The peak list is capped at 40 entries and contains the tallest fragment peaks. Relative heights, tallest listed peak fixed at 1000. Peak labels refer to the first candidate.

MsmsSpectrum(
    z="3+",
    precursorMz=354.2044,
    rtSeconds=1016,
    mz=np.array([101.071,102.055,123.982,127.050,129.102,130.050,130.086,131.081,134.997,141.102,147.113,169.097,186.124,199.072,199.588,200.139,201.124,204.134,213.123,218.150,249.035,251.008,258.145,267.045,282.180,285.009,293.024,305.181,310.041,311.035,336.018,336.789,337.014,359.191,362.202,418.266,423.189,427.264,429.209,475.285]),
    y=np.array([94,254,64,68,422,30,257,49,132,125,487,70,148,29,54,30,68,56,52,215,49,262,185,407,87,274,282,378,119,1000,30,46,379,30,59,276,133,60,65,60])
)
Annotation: 147.113 [y(1) +K], 218.150 [y(2) +A], 305.181 [y(3) +S], 418.266 [y(4) +L], 427.264 [b(3) +(cam)-IKQ], 129.102 [y(1)-H2O], 130.086 [y(1)-NH3], 200.139 [y(2)-H2O], 201.124 [y(2)-NH3], 282.180 [b(2)-NH3], 141.102 [b(2)-H2O(2+)], 101.071 [imm(Q)], 102.055 [imm(E)]
Assignment: (cam)-IKQSELSAK (low, 50%); alternatively IK(cam)QSELSAK (very low, 20%)
These differ only in where the modification sits.
Observed mass: 1059.591 Da

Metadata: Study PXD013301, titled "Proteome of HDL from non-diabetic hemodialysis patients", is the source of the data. In terms of species, the sample is from Homo sapiens. Conditions of this sample: material: HDL from plasma; clinical group: hemodialysis, non-diabetic. The proteins were cleaved with trypsin. MS/MS acquired on Q Exactive.